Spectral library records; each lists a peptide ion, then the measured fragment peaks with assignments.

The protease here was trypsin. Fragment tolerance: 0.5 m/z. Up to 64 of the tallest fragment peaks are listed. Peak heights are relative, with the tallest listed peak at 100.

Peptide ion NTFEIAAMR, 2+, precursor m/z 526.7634
185.2 : 4
188.1 : 2 a2
213.3 : 6
216.2 : 9 b2
260.3 : 3
268.2 : 4
277.2 : 2
306.4 : 5 y2
317.4 : 5
353.4 : 6
363.3 : 3 b3
377.3 : 8 y3
381.4 : 7
396.3 : 3
399.5 : 3
414.4 : 6
427.1 : 4
433.8 : 2
441.3 : 4
448.3 : 11 y4
449.3 : 2 y4 13C
462.6 : 3
469.6 : 3
481.2 : 3
482.1 : 5
487.5 : 4
492.3 : 9 b4
495.4 : 3
497.7 : 3
498.7 : 5
499.4 : 3
500.8 : 4
505.7 : 2
506.9 : 2
508.4 : 11
509.4 : 37
510.4 : 4
514.5 : 4
515.5 : 2
517.0 : 16
518.0 : 100 prec-H2O(2+)
518.8 : 4
547.4 : 3
561.5 : 9 y5
562.4 : 5
587.2 : 3
592.9 : 2
605.4 : 5 b5
611.9 : 2
642.0 : 2
650.8 : 2
676.4 : 12 b6
682.2 : 2
687.3 : 2
690.5 : 19 y6
691.5 : 6 y6 13C
697.7 : 4
709.5 : 4
715.7 : 3
791.5 : 3
792.6 : 4
837.4 : 27 y7
838.5 : 9 y7 13C
841.4 : 28
Assignment confidence: 99%

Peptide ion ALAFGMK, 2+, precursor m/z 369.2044
147.2 : 2 y1
157.1 : 27 a2
158.2 : 3
173.1 : 9
185.1 : 29 b2
186.2 : 2
201.1 : 16
202.2 : 1
256.2 : 6 b3
260.3 : 2 y2-H2O
282.0 : 1
333.7 : 1
335.4 : 3 y3
346.2 : 3
360.0 : 18
361.0 : 1
422.5 : 2
477.4 : 2
482.3 : 9 y4
483.3 : 2 y4 13C
536.4 : 37 y5-NH3
537.4 : 11 y5-NH3 13C
538.3 : 2
553.3 : 100 y5
554.3 : 24 y5 13C
590.5 : 1
591.4 : 2
623.4 : 29
624.4 : 11
625.5 : 2
633.4 : 2
666.4 : 2 y6
667.4 : 1 y6 13C
Assignment confidence: 99%

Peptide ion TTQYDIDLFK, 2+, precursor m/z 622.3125
203.2 : 5 b2
228.3 : 7
331.3 : 5 b3
349.4 : 8
407.5 : 5
470.0 : 8
475.2 : 5
494.5 : 7 b4
512.5 : 33 y8-H2O(2+)
521.5 : 45 y8(2+)
522.4 : 14 y4
563.9 : 11
571.7 : 9
572.5 : 5
573.5 : 5
587.3 : 4
591.6 : 46
595.7 : 5
601.0 : 6
603.5 : 10
604.6 : 17
605.4 : 14
606.4 : 5
609.6 : 15
610.3 : 30
613.2 : 100 prec-H2O(2+)
614.0 : 25
635.5 : 7 y5
639.4 : 6
710.1 : 32
711.1 : 17
720.5 : 7
722.6 : 6 b6
750.5 : 16 y6
751.6 : 6 y6 13C
760.7 : 18
761.7 : 16
794.5 : 13
795.5 : 12
809.2 : 7
810.1 : 8
818.2 : 79
819.1 : 49
820.0 : 13
825.5 : 7
850.7 : 4
851.6 : 6
866.4 : 9
867.3 : 9
868.1 : 5
875.2 : 21
876.2 : 17
881.3 : 5
893.5 : 8
894.5 : 10
913.6 : 39 y7
914.5 : 14 y7 13C
979.7 : 6
980.7 : 5
997.6 : 7
998.6 : 11
1024.6 : 4 y8-NH3
1041.6 : 28 y8
1042.6 : 16 y8 13C
Assignment confidence: 99%

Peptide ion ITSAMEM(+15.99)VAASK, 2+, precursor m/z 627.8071
215.2 : 3 b2
216.3 : 5 y2-H2O
259.6 : 12
284.2 : 19 b3-H2O
289.5 : 19
293.8 : 7
294.6 : 8
305.3 : 12 y3
334.4 : 24
335.3 : 4
347.3 : 10
355.3 : 11 b4-H2O
365.4 : 4
368.2 : 9
376.4 : 19 y4
386.3 : 4
415.4 : 62
454.5 : 12
457.4 : 22 y5-H2O
475.5 : 13 y5
482.3 : 5
484.2 : 4
495.3 : 6
511.9 : 24
513.1 : 4
521.1 : 19 y10(2+)
526.3 : 10
530.3 : 5
533.5 : 16
548.3 : 6
551.4 : 8
572.4 : 17
577.2 : 13
578.2 : 6
583.3 : 14
584.3 : 9
592.2 : 7
593.5 : 12
595.9 : 6
598.2 : 5
599.0 : 10
600.3 : 14
610.2 : 95
618.8 : 56 prec-H2O(2+)
633.4 : 5 b6
710.4 : 14
733.7 : 8
751.3 : 13 y7
782.2 : 28
819.5 : 9
865.4 : 10 y8-NH3
871.4 : 7
879.5 : 7 b8
882.5 : 9 y8
883.6 : 12
951.6 : 5
954.7 : 5
966.5 : 9
977.6 : 12
1004.3 : 5
1022.7 : 4
1027.3 : 10
1040.5 : 100 y10
1041.4 : 12 y10 13C
Assignment confidence: 98%